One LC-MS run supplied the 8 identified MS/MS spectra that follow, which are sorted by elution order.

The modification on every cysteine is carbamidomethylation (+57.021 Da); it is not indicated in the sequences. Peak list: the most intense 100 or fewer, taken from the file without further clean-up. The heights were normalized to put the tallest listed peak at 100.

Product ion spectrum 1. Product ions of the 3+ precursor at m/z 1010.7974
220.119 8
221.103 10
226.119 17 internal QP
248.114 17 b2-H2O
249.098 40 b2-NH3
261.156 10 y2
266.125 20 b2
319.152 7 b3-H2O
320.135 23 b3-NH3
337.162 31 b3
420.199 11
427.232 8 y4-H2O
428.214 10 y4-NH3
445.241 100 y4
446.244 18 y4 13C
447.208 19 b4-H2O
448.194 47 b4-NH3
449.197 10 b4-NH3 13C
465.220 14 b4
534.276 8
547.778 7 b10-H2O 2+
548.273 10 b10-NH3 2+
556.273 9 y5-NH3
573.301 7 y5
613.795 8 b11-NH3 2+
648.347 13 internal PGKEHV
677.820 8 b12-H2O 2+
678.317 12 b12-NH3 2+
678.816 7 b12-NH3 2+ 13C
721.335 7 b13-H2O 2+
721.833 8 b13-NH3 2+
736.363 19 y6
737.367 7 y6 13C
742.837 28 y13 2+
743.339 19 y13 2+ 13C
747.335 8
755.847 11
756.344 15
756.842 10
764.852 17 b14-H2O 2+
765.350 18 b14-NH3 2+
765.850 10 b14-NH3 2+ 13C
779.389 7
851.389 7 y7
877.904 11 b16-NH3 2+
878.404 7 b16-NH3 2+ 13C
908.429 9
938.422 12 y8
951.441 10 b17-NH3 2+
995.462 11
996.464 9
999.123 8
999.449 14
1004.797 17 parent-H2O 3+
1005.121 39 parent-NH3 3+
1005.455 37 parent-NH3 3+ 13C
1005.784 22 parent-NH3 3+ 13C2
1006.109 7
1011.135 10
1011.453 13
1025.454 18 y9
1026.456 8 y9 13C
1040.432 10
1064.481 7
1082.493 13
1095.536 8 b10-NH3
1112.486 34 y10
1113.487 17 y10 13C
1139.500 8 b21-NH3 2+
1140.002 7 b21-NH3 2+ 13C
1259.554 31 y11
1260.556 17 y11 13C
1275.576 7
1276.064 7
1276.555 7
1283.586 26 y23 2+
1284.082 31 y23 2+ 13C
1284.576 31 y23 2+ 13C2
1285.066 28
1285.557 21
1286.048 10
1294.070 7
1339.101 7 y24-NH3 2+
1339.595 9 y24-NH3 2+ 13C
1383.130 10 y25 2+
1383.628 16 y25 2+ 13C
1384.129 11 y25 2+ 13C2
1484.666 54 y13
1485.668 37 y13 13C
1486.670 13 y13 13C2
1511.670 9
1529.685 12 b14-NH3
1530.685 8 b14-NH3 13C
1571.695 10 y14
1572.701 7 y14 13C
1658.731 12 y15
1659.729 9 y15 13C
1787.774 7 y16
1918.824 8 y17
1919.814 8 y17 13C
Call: QHAQPGKEHVMESSPQFSSSDYQPSNK
Estimated confidence: 0.99
Other possibilities: nothing close
Error: +4.3 ppm
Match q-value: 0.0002
Stretches of unproven order: Q1-H2, P5-V10, P15-Q16, P24-S25, N26-K27

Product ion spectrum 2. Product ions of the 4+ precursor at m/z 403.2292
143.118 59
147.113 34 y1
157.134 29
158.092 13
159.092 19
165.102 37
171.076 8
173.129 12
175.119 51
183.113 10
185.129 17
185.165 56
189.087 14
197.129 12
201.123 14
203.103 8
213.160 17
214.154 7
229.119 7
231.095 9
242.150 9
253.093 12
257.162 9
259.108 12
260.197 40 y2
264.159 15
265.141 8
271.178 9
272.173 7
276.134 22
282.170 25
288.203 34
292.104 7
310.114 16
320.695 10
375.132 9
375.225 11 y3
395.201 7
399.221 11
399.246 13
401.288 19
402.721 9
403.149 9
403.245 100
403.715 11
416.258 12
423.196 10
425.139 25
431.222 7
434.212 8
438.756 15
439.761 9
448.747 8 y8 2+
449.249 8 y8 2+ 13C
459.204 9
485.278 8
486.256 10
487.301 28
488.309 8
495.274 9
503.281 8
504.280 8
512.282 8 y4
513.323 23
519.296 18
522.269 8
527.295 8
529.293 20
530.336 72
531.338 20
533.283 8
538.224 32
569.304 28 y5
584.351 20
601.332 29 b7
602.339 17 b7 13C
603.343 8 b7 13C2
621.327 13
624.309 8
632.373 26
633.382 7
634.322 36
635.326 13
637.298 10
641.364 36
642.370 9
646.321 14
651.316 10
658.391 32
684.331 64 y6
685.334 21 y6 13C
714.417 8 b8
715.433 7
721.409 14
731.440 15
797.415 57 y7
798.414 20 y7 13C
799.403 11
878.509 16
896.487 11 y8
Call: VKGSSAALVLDGHDLK
Estimated confidence: 0.99
Other possibilities: nothing close
Error: +2.6 ppm
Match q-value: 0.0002
Stretches of unproven order: V1-A7

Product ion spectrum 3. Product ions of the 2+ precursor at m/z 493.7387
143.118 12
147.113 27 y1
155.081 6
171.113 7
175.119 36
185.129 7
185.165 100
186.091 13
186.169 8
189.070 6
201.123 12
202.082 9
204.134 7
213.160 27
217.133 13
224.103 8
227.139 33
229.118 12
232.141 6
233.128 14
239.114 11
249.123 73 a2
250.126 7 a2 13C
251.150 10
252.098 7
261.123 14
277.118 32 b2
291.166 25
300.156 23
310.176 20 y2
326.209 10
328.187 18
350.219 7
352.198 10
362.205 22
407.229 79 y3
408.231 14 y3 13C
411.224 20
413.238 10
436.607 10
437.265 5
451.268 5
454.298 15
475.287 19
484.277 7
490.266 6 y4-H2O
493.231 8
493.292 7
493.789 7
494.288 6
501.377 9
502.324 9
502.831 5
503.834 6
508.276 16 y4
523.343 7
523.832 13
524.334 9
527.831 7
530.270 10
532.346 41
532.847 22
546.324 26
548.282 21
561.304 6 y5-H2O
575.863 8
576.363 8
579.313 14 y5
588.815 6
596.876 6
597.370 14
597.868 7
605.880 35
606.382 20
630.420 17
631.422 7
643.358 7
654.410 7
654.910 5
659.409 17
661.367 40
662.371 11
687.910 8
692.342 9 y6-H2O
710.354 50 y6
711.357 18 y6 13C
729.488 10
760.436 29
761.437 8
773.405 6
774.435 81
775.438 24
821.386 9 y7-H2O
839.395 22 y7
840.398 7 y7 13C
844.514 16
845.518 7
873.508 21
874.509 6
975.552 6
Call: FEMATPYK
Estimated confidence: 0.99
Other possibilities: nothing close
Error: +5.0 ppm
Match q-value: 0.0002
Stretches of unproven order: none
Probable second peptide in the scan: LVDLALASGK (2+), giving y2 204.134, b2 213.160, y3 291.166, b3 328.187, y4 362.205, y5 475.287, y6 546.324, y7 659.409, y8 774.435, y9 873.508

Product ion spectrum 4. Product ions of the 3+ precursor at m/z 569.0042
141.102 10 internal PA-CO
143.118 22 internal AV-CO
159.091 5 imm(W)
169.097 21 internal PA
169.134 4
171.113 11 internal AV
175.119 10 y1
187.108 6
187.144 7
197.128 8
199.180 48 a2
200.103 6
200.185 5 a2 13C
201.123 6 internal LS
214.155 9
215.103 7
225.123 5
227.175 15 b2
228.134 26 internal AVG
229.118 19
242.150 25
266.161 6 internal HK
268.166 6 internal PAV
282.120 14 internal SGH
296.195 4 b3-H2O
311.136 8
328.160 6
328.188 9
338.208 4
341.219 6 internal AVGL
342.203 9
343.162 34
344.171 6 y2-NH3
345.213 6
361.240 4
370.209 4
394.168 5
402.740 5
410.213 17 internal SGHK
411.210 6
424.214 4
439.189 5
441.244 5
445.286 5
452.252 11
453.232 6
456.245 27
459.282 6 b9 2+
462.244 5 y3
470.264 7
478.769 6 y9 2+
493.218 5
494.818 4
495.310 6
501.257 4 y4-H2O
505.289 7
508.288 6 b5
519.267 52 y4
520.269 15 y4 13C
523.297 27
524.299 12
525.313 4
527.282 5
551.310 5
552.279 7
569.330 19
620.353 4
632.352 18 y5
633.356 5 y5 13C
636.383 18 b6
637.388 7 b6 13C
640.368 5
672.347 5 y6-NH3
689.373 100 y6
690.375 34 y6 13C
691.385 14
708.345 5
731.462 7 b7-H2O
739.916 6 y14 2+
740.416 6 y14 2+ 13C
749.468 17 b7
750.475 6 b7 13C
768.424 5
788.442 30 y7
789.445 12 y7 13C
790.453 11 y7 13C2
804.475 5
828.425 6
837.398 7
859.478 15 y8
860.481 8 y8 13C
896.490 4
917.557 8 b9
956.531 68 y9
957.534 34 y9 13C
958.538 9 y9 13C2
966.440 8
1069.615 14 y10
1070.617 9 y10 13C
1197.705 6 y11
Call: LLSGHKIPAVGLGTWR
Estimated confidence: 0.99
Other possibilities: nothing close
Error: +4.3 ppm
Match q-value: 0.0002
Stretches of unproven order: S3-H5, T14-W15

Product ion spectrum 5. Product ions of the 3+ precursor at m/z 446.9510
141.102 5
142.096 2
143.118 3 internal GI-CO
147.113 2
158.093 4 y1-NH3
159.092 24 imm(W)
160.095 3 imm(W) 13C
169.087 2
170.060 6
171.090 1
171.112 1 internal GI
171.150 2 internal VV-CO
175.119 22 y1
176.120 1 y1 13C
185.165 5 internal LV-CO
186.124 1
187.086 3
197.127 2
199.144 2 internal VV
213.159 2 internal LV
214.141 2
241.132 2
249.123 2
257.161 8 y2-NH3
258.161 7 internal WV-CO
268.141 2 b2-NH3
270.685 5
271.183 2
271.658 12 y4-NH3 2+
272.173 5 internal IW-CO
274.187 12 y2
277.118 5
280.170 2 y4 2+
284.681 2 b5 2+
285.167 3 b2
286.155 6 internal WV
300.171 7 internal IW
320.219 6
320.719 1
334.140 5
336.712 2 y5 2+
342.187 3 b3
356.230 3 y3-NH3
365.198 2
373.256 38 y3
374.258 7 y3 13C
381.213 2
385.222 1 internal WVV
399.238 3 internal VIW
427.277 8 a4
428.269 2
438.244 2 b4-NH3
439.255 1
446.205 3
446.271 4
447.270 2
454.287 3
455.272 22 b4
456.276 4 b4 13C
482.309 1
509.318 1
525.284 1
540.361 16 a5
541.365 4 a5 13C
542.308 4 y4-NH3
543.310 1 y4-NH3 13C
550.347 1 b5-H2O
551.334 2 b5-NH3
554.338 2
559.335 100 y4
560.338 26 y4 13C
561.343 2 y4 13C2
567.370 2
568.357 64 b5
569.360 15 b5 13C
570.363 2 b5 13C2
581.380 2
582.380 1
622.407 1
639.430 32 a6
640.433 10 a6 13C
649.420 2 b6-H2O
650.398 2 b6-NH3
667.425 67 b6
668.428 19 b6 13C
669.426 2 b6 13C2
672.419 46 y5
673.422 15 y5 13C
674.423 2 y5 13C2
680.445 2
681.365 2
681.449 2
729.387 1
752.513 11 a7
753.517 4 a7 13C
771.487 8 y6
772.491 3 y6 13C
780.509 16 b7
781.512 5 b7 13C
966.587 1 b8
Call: QRGILVIWVVR
Estimated confidence: 0.99
Other possibilities: nothing close
Error: +1.2 ppm
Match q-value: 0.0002
Stretches of unproven order: Q1-R2

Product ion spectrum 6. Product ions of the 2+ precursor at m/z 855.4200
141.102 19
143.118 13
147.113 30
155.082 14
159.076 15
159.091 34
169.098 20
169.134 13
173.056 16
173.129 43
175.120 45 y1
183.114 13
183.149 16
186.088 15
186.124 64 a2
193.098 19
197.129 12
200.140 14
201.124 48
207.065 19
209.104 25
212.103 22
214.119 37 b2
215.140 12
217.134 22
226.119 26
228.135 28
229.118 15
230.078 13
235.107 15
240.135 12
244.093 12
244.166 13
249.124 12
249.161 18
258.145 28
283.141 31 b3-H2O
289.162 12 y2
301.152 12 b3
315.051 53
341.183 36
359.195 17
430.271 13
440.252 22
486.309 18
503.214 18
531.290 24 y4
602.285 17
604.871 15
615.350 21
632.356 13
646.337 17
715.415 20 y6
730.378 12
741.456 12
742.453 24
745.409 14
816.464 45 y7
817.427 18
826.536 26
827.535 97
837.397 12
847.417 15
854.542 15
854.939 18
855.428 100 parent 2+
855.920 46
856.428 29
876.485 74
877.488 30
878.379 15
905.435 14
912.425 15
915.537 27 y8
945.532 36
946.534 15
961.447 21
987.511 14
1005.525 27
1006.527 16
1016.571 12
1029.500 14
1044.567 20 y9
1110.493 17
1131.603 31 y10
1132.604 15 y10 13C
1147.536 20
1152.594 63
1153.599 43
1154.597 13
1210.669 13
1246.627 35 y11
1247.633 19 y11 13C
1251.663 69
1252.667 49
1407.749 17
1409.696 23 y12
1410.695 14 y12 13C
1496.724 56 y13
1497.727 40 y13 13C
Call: NVSYDSEVTAILENR
Estimated confidence: 0.99
Other possibilities: nothing close
Error: -0.8 ppm
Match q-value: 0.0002
Stretches of unproven order: N1-V2, A10-I11, L12-E13

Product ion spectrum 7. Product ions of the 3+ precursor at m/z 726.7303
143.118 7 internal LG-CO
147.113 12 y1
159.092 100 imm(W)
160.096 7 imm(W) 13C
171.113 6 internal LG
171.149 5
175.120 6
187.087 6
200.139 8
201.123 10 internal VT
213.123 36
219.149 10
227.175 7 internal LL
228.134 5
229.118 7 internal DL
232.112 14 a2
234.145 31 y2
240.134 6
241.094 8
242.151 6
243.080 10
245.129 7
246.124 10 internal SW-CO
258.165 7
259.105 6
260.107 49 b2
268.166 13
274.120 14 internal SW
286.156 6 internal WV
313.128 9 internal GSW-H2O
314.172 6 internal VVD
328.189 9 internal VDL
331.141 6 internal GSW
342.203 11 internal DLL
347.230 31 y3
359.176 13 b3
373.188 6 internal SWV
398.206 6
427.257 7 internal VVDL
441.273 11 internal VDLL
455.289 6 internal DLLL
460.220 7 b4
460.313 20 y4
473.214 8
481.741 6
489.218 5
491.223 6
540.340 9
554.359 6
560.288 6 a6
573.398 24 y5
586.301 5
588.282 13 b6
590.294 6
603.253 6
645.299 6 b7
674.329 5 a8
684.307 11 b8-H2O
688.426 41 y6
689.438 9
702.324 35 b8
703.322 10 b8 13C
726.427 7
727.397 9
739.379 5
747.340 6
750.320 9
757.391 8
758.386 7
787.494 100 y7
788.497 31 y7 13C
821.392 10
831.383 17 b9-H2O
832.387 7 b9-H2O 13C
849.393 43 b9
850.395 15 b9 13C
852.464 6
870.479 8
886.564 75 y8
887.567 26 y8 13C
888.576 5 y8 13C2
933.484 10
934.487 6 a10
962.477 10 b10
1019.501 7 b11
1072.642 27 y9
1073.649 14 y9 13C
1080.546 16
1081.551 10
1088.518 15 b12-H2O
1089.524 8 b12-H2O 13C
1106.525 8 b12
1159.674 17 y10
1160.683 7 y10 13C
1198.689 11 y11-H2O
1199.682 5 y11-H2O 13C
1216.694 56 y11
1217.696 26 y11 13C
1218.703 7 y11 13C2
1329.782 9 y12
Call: VCVTGAGGFLGSWVVDLLLSK
Estimated confidence: 0.99
Other possibilities: nothing close
Error: +6.2 ppm
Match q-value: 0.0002
Stretches of unproven order: V1-C2, G5-A6

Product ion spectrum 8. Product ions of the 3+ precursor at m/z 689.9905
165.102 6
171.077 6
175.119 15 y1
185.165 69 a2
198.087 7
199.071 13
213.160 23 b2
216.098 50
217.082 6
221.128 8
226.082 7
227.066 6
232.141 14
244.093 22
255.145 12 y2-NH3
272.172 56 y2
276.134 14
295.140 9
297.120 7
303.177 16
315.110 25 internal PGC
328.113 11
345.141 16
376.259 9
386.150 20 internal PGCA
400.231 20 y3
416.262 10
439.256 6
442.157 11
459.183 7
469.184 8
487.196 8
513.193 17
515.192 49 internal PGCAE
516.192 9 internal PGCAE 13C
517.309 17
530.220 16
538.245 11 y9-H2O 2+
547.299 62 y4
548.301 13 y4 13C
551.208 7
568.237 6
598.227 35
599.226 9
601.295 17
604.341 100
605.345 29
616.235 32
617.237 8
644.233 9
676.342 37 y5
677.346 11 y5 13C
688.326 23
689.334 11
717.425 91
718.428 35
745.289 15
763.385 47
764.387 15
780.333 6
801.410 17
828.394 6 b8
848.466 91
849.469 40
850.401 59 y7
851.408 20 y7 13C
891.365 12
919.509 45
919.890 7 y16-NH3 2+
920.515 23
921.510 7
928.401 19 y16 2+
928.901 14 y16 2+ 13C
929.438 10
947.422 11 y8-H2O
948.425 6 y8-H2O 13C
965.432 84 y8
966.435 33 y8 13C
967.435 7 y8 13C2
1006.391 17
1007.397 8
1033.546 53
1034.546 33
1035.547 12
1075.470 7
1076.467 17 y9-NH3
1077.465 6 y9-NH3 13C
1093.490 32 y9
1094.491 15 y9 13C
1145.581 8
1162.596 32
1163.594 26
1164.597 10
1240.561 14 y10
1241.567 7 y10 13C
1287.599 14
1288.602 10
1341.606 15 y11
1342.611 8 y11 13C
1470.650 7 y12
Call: VIPGCAETFQDSSEFQPR
Estimated confidence: 0.99
Other possibilities: nothing close
Error: +6.2 ppm
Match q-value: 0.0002
Stretches of unproven order: V1-I2, P3-A6

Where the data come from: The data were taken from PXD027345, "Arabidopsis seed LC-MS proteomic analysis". Sample species: Arabidopsis thaliana. Proteolysis was carried out with trypsin. Instrument: Q Exactive HF, HCD.